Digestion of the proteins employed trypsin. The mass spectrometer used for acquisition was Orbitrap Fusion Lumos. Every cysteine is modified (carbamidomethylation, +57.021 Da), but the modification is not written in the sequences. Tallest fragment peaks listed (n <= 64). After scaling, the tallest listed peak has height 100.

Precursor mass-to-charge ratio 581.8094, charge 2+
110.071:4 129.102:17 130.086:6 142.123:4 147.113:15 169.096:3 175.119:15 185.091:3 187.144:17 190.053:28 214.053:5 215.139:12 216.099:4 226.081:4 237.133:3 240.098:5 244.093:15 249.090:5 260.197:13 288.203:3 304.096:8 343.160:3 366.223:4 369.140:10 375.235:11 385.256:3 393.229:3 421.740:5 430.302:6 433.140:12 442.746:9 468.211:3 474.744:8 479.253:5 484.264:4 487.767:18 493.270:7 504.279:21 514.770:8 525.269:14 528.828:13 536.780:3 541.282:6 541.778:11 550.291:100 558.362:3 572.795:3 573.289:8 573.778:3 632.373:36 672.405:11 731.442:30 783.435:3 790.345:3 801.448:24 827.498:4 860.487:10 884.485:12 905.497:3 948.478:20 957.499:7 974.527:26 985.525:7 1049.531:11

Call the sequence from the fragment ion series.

The neutral mass is 1161.604 Da for the 2+ precursor at m/z 581.8094.

y series, C-terminal residue first, counted from water plus a proton (19.018):
y1 147.113: +128.095 = K
y2 260.197: +113.084 = L/I
y4 430.302: +170.105 = perhaps A + V, or G + L/I (order unknown)
y5 558.362: +128.060 = Q
y6 672.405: +114.043 = N
y7 801.448: +129.043 = E
y8 948.478: +147.030 = M(+15.99)
y9 1049.531: +101.053 = T
From: last y ion; to: whole peptide (MH+); difference: 113.08 = L/I

From a start of one proton (1.007), the b ions read from the N-terminal end:
b2 215.139: +214.132 = perhaps L/I + T (order unknown)
b 790.345: +575.206 = a gap, left open
Whole peptide (MH+, less water) minus the last b ion: 354.26 = a gap, left open

Between the cleavages of b 790.345 and y 430.302, by the precursor mass: 57.03 = G
Between the cleavages of b 790.345 and y 260.197, by the precursor mass: 113.08 = L/I

ITM[+15.9949]ENQGILK, calculated mass 1161.606 Da, is the peptide that was matched. Note that the steps do not separate L from I.

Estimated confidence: 99%
Peak identities: 129.102 = y1-H2O, 130.086 = y1-NH3, 147.113 = y1, 187.144 = a2, 215.139 = b2, 260.197 = y2, 430.302 = y4, 442.746 = y8-CH4SO++, 474.744 = y8++, 493.270 = y9-CH4SO++, 525.269 = y9++, 558.362 = y5, 672.405 = y6, 783.435 = y7-H2O, 790.345 = b7, 801.448 = y7, 884.485 = y8-CH4SO, 948.478 = y8, 1049.531 = y9